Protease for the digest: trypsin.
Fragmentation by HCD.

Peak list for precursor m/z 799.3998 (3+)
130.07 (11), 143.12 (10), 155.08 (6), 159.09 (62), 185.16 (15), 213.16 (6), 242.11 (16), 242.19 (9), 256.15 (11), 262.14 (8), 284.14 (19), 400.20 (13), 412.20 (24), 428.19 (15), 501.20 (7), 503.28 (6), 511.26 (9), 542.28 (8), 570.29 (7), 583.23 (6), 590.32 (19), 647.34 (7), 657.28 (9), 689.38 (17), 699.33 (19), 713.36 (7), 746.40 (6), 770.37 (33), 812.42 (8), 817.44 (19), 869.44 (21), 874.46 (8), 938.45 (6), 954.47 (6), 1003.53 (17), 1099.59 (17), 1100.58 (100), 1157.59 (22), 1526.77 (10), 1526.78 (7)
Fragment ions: 262.14 (y2 +DK), 503.28 (y4 +LQ), 590.32 (y5 +S), 689.38 (y6 +V), 817.44 (y7 +Q), 1003.53 (y8 +W), 1100.58 (y9 +P), 213.16 (b2 +IV), 570.29 (b5 +NGE[Carbamidomethyl]), 699.33 (b6 +E), 770.37 (b7 +A), 869.44 (b8 +V), 542.28 (y9-NH3^2), 185.16 (a2), 155.08 (PG internal), 242.11 (PGS internal), 256.15 (WP-CO internal), 284.14 (WP internal), 412.20 (PWQ internal), 428.19 (PGSW internal), 511.26 (PWQV internal), 159.09 (immonium W)
Putative peptide: IVNGE[Carbamidomethyl]EAVPGSWPWQVSLQDK [45%] / [Carbamidomethyl]-IVNGEEAVPGSWPWQVSLQDK [20%]
The site of the modification is ambiguous.